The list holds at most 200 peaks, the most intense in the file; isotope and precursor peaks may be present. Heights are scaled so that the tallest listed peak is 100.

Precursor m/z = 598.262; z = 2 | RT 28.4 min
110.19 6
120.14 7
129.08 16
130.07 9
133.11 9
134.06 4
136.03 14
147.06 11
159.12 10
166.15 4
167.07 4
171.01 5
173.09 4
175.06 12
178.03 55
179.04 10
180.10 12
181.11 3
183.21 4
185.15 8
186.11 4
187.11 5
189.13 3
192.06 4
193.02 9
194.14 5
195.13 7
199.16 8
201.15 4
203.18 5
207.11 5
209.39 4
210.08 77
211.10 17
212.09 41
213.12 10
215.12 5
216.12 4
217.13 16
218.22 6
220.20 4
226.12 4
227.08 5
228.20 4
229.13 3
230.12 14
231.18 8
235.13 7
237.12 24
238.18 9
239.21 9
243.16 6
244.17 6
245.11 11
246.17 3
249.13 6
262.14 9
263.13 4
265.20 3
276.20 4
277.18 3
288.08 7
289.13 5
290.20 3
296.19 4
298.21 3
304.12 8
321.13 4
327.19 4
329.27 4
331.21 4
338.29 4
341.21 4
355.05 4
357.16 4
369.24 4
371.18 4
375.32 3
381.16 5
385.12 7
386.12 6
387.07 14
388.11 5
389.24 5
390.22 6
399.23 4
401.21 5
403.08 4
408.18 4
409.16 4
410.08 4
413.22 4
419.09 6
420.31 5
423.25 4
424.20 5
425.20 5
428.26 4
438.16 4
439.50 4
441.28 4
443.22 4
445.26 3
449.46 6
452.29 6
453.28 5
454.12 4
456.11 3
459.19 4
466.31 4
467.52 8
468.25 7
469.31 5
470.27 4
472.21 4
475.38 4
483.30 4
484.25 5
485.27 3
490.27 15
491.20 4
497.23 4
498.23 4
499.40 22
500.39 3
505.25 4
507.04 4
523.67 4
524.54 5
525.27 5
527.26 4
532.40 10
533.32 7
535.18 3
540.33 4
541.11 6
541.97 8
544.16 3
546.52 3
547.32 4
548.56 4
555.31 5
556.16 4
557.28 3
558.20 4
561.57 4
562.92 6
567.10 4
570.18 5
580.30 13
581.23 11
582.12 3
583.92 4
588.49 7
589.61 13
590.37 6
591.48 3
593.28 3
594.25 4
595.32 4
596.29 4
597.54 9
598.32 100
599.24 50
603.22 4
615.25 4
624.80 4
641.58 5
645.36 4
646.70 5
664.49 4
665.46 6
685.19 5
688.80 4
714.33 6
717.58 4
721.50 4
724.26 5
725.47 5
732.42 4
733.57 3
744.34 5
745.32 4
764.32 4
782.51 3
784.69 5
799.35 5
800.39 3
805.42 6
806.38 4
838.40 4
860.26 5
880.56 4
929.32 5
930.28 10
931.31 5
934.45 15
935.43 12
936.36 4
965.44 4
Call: FGRNGSDCPDK (55%)
Precursor neutral mass: 1194.509 Da
Explained peaks:
  129.08 y1-H2O
  147.06 y1
  244.17 y2-H2O
  245.11 y2-NH3
  262.14 y2
  475.38 b4
  532.40 b5
  589.61 p-H2O^2
  934.45 b9
  935.43 b9 13C

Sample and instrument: Derived from Homo sapiens. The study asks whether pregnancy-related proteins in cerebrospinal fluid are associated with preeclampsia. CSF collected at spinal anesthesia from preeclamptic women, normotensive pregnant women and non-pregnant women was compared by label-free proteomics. CSF (1 mL) taken before anesthetic administration, centrifuged within one hour, stored at -80 °C; label-free LC-MS/MS on an Orbitrap Fusion Lumos. The sample: material: cerebrospinal fluid; clinical group: non-pregnant. The peptides result from digestion with trypsin. Data were collected with HCD fragmentation on Orbitrap Fusion Lumos. Fragments were measured at unit resolution, so match them within 0.5 m/z.